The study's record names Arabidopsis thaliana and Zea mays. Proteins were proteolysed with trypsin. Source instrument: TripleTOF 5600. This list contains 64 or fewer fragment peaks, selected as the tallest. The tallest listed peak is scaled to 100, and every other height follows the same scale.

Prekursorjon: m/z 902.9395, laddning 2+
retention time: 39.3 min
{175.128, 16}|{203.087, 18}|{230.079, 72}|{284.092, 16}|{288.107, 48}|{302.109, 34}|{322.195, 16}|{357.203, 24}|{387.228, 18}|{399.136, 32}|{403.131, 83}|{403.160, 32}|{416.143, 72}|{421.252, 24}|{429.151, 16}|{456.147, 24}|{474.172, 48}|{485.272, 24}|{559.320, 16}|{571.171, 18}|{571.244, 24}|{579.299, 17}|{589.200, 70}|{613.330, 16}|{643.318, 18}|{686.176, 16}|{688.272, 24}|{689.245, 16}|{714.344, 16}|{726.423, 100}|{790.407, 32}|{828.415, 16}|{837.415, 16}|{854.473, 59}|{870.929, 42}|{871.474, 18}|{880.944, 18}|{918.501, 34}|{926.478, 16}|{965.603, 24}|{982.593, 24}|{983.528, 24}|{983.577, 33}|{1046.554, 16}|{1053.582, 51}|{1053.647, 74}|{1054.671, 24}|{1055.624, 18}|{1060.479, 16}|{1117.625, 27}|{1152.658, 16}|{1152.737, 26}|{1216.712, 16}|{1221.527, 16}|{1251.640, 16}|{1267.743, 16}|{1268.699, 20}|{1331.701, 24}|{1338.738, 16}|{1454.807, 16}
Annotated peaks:
175.128  y1 +R
790.407  y6
918.501  y7 +Q
1117.625  y9 +AK
559.320  y9 2+
1216.712  y10 +V
1331.701  y11 +D
288.107  b2 +[Acetyl]-MN
403.131  b3 +D
474.172  b4 +A
589.200  b5 +D
688.272  b6 +V
982.593  y8-CH4SO
1267.743  y11-CH4SO
456.147  b4-H2O
571.171  b5-H2O
416.143  int. NDAD
Possible identities:
1. [Acetyl]-MNDADVAKQIQQM[Oxidation]VR	99%
Mods: acetylation on the N-terminus and oxidation on M13
Formula: C73H125N23O26S2
Monoisotopic mass: 1803.8608 Da
Cleavages seen: 8 of 14
Observed mass: 1803.864 Da
Order not fixed by the main ion series: M1-N2, A7-K8, I10-V14